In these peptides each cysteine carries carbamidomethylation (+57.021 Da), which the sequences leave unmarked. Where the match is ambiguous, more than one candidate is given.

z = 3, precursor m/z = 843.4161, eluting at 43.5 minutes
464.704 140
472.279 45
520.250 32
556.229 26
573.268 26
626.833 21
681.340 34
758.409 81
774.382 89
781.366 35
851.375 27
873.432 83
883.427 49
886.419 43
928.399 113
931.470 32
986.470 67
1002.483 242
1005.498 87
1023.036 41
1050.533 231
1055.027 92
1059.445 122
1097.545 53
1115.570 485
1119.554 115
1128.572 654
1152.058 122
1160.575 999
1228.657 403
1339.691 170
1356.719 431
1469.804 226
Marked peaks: 464.704 = b8++, 520.250 = b5, 573.268 = int(PDVFN), 758.409 = y7, 781.366 = b7, 873.432 = y8, 928.399 = b8, 931.470 = y16++, 1002.483 = y9, 1059.445 = b9, 1097.545 = y10-H2O, 1115.570 = y10, 1128.572 = y20-CH4SO++, 1152.058 = y20-NH3++, 1160.575 = y20++, 1228.657 = y11, 1339.691 = y12-NH3, 1356.719 = y12, 1469.804 = y13
Top candidate: AHPDVFNM(ox)MLQILEDGRLTD(-h2o)SK [low]; or AHPDVFNM(ox)MLQILEDGRLT(-h2o)DSK [very low]; or AHPDVFNM(ox)MLQILEDGRLTDS(-h2o)K [very low]; or AHPDVFNM(ox)MLQILED(-h2o)GRLTDSK [very low]
The peaks do not settle the modification site.
Neutral mass: 2527.226 Da

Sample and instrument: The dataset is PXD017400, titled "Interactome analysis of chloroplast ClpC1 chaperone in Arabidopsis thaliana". Sample species: Arabidopsis thaliana. Recorded for this sample: material: rosette leaf, StrepTactin affinity eluate. Peptides were produced with trypsin as the protease. Instrument used: Q Exactive.